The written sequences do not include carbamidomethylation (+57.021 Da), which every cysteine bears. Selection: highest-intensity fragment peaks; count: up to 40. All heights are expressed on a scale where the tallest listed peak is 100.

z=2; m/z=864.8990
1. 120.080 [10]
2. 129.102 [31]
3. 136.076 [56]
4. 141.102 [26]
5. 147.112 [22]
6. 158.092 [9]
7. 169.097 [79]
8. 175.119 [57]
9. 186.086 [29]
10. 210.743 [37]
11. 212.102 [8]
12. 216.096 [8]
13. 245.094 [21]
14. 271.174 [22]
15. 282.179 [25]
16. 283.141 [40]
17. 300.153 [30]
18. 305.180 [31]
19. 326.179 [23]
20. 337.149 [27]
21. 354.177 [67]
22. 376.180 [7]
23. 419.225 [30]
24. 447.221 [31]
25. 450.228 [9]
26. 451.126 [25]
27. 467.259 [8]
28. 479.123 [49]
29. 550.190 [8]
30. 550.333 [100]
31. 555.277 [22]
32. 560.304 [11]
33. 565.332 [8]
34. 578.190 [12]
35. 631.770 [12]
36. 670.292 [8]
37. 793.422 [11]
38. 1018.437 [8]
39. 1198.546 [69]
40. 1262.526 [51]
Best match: ANPAIPM[Oxidation]YNADGSYTK
Conf.: near certain, 99%
Mods: oxidation on M7
Error: +0.6 ppm
Share of listed intensity explained: 45%
Bond coverage: 8 of 15
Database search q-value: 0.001
Observed mass: 1727.783 Da
Matched peaks: y1-H2O = 129.102, imm Y = 136.076, y1 = 147.112, a2 = 158.092, b2 = 186.086, internal PAI = 282.179, b3 = 283.141, a4 = 326.179, b4-NH3 = 337.149, b4 = 354.177, b5-NH3 = 450.228, b5 = 467.259, y5 = 555.277, y11(2+) = 631.770, y6 = 670.292, y9 = 1018.437, y11-CH4SO = 1198.546, y11 = 1262.526

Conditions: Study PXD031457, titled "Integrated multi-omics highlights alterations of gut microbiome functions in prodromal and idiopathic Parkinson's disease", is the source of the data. Experimental condition: organism: human gut metagenome; material: feces. Digestion of the proteins employed trypsin. Which instrument? Q Exactive HF.